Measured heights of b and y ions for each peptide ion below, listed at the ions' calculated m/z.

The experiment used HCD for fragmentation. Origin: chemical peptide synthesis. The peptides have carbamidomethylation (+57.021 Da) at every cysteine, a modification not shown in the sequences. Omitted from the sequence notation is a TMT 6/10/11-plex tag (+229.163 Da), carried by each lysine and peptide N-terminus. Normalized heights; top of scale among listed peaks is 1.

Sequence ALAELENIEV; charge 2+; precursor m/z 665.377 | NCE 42
118.086|0.04 y1
247.129|0.03 y2
301.207|0.15 b1
414.291|0.22 b2
485.328|0.32 b3
614.371|1.00 b4
727.455|0.44 b5
856.498|0.48 b6
970.541|0.27 b7

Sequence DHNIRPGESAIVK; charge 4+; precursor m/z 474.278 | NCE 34
238.176|0.04 y2^2
241.632|0.01 b2^2
298.653|0.02 b3^2
345.197|0.05 b1
376.276|0.74 y1
383.539|0.02 b8^3
412.549|0.06 b9^3
433.246|0.04 b5^2
475.344|0.88 y2
482.256|0.02 b2
574.804|0.19 b8^2
588.428|0.11 y3
596.299|0.01 b3
618.320|0.48 b9^2
653.839|1.00 b10^2
706.925|0.02 y11^2
710.381|0.22 b11^2
1306.670|0.01 b10

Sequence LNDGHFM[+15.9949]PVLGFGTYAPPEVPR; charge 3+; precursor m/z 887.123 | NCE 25
175.119|0.02 y1
272.172|0.08 y2
343.254|0.03 b1
347.698|0.08 y6^2
371.240|0.06 y3
383.706|0.13 b5^2
457.240|0.23 b6^2
530.758|1.00 b7^2
572.324|0.12 b3
579.284|0.07 b8^2
597.336|0.08 y5
628.818|0.89 b9^2
685.360|0.61 b10^2
694.388|0.71 y6
702.370|0.02 y13^2
713.871|0.33 b11^2
765.425|0.27 y7
766.405|0.18 b5
787.405|0.25 b12^2
800.430|0.16 y15^2
815.916|0.14 b13^2
866.440|0.28 b14^2
873.948|0.03 y16^2
913.473|0.13 b6
928.489|0.21 y8
947.482|0.02 y17^2
947.972|0.18 b15^2
983.490|0.44 b16^2
1029.536|0.13 y9
1044.522|0.06 y19^2
1060.508|0.23 b7
1086.558|0.38 y10
1145.064|0.02 b19^2
1194.598|0.03 b20^2
1233.626|0.17 y11
1256.630|0.03 b9
1290.648|0.51 y12
1369.714|0.03 b10
1403.732|0.29 y13
1502.800|0.02 y14
1599.853|0.19 y15

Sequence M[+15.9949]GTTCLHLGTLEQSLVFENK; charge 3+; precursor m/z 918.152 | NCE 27
376.276|0.57 y1
490.319|0.31 y2
523.752|0.69 b7^2
580.294|0.39 b8^2
608.804|0.20 b9^2
619.361|0.39 y3
659.328|0.25 b10^2
715.870|0.20 b11^2
766.430|1.00 y4
780.392|0.53 b12^2
844.421|0.37 b13^2
865.498|0.63 y5
887.937|0.49 b14^2
944.479|0.35 b15^2
978.582|0.24 y6
994.013|0.63 b16^2
1046.496|0.12 b7
1065.614|0.31 y7
1067.547|0.20 b17^2
1193.673|0.20 y8
1322.715|0.20 y9

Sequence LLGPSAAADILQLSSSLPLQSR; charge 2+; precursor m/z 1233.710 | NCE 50
175.119|0.18 y1
262.151|0.06 y2
343.254|1.00 b1
390.210|0.05 y3
456.338|0.37 b2
503.294|0.02 y4
513.360|0.24 b3
600.346|0.19 y5
610.413|0.01 b4
697.445|0.12 b5
713.430|0.06 y6
768.482|0.15 b6
800.462|0.03 y7
839.519|0.09 b7
887.495|0.04 y8
910.556|0.03 b8
974.527|0.04 y9
1025.583|0.33 b9
1087.611|0.03 y10
1138.667|0.05 b10
1215.669|0.02 y11
1251.751|0.02 b11
1328.753|0.02 y12
1441.837|0.05 y13

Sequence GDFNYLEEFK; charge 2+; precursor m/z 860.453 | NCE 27
287.192|0.11 b1
376.276|0.58 y1
402.219|1.00 b2
523.344|0.76 y2
549.287|0.21 b3
652.387|0.57 y3
663.330|0.38 b4
781.429|0.50 y4
826.393|0.46 b5
894.513|0.42 y5
939.477|0.40 b6
1057.577|0.26 y6
1068.520|0.46 b7
1171.620|0.22 y7
1197.562|0.58 b8
1318.688|0.60 y8
1344.631|0.27 b9
1433.715|0.08 y9

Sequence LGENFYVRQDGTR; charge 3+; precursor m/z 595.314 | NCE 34
175.119|0.47 y1
276.167|0.02 y2
333.188|1.00 y3
343.254|0.16 b1
366.691|0.02 y6^2
400.276|0.14 b2
416.225|0.03 y7^2
448.215|0.08 y4
497.757|0.02 y8^2
529.318|0.39 b3
571.291|0.04 y9^2
576.274|0.19 y5
604.835|0.07 b8^2
628.313|0.15 y10^2
643.361|0.81 b4
668.864|0.03 b9^2
692.834|0.02 y11^2
721.345|0.16 y12^2
726.378|0.45 b10^2
732.375|0.01 y6
754.888|0.08 b11^2
790.430|0.42 b5
805.412|0.14 b12^2
953.493|0.15 b6
1052.561|0.05 b7

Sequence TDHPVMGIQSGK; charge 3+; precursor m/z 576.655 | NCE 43
217.152|0.01 y2^2
292.156|0.26 b3^2
331.218|0.04 b1
340.682|0.12 b4^2
376.276|0.12 y1
390.216|0.16 b5^2
433.297|0.23 y2
446.245|0.70 b2
455.736|0.04 b6^2
484.247|0.05 b7^2
520.329|0.36 y3
583.304|1.00 b3
648.388|0.17 y4
680.357|0.02 b4
761.472|0.02 y5
779.425|0.03 b5
818.493|0.07 y6
949.534|0.05 y7
967.487|0.02 b7

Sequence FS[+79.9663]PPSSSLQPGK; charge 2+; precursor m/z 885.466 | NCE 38
376.276|0.14 y1
377.239|0.22 b1
433.297|0.05 y2
530.350|1.00 y3
544.237|0.07 b2
613.851|0.08 y10^2
658.409|0.07 y4
697.350|0.08 y11^2
771.493|0.03 y5
858.525|0.03 y6
945.557|0.03 y7
1032.589|0.03 y8
1129.641|0.05 y9
1226.694|0.16 y10